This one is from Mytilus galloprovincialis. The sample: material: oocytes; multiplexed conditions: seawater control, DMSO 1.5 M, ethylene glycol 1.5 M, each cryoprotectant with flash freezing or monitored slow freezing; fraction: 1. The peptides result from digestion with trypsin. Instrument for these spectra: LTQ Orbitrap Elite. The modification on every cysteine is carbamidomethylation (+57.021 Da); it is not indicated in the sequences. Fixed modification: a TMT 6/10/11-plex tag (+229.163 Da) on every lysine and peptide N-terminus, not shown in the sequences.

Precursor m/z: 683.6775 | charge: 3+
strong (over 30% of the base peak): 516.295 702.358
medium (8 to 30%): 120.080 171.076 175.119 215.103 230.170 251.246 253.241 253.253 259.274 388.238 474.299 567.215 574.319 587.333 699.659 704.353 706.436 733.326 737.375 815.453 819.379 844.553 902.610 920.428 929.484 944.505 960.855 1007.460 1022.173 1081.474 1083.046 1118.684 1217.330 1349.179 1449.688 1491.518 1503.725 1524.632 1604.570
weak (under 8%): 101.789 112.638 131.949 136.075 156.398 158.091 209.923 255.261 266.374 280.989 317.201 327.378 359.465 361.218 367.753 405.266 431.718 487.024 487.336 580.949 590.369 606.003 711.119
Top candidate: SAQADLNLSTDDDLSVR
Certainty: confident, 99%
PTMs: only the fixed ones; Molecular formula: C81[13C]4H142N23[15N]O34; Monoisotopic mass: 2048.0225 Da; Precursor error: -5.8 ppm; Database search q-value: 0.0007
Labelled peaks: y1-NH3 158.091, y1 175.119, cleaved tag 230.170, b1 317.201, y3 361.218, b2 388.238, y4 474.299, b3 516.295, b4 587.333, b5 702.358, y6 704.353, y7 819.379, y8 920.428, b7 929.484, y9 1007.460